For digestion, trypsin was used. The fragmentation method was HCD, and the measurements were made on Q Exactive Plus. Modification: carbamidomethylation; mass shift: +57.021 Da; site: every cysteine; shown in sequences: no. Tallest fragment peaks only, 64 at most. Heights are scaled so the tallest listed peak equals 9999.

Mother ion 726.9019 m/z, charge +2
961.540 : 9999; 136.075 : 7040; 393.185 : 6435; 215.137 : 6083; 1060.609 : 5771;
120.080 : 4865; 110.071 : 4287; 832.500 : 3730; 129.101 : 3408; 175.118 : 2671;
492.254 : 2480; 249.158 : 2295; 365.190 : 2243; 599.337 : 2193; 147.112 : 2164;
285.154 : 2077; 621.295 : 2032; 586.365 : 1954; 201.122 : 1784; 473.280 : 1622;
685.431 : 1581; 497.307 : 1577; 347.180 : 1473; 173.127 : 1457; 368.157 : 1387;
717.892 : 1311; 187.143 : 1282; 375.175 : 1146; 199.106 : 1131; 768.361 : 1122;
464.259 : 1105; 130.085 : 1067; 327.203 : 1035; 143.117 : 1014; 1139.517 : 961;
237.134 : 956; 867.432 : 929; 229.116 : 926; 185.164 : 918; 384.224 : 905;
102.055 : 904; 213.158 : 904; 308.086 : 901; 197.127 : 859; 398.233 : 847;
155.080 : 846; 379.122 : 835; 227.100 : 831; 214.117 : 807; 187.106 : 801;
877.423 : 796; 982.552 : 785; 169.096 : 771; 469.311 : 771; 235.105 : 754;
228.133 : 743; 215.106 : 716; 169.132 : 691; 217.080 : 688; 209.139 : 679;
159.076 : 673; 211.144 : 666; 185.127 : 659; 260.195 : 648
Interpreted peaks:
* 175.118 = y1 +R
* 473.280 = y4 +GQI
* 586.365 = y5 +L
* 685.431 = y6 +V
* 832.500 = y7 +F
* 961.540 = y8 +E
* 1060.609 = y9 +V
* 599.337 = y10(2+) +H
* 155.080 = b2 +[+26.0157]-AG
* 393.185 = b4 +TH
* 492.254 = b5 +V
* 621.295 = b6 +E
* 768.361 = b7 +F
* 867.432 = b8 +V
* 375.175 = b4-18
* 228.133 = a3
* 365.190 = a4
* 464.259 = a5
* 717.892 = precursor-18(2+)
* 159.076 = GT internal
* 185.164 = VL-28 internal
* 201.122 = VE-28 internal
* 209.139 = HV-28 internal
* 213.158 = VL internal
* 229.116 = VE internal
* 237.134 = HV internal
* 102.055 = Imm-E
* 110.071 = Imm-H
* 120.080 = Imm-F
Sequences that fit:
#1 [+26.0157]-AGTHVEFVLGQIR: favoured
Observed mass: 1451.789 Da